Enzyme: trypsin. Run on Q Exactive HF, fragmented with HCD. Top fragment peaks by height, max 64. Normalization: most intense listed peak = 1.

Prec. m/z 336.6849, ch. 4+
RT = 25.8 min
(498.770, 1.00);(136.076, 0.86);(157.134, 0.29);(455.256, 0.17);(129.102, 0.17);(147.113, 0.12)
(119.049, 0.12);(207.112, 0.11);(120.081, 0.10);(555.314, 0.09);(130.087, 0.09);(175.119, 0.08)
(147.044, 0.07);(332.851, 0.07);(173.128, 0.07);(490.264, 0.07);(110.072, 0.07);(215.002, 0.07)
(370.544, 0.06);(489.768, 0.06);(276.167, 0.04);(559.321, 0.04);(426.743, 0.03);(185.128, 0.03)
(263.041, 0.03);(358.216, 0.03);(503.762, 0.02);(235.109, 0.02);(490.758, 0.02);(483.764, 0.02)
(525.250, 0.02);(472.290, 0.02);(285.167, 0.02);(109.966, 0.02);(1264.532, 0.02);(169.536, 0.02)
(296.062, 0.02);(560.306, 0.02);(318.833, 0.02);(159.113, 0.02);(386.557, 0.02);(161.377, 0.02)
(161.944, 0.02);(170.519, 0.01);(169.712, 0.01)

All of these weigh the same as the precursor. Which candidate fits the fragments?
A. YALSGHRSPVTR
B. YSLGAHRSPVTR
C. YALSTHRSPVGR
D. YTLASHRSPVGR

The answer is YALSGHRSPVTR, option A. Matched fragment ions of the b and y series: 12 for A, 6 for B, 7 for C and 2 for D.

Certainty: near certain
Peaks accounted for:
y(9)++	498.77
imm Y	136.08
int. AL-CO	157.13
y(8)++	455.26
a(2)+	207.11
y(10)++	555.31
y(1)+	175.12
y(9)+++	332.85
y(9)-NH3++	490.26
imm H	110.07
y(10)+++	370.54
y(9)-H2O++	489.77
y(2)+	276.17
y(5)+	559.32
y(7)++	426.74
int. AL	185.13
y(6)++	358.22
b(2)+	235.11
y(4)+	472.29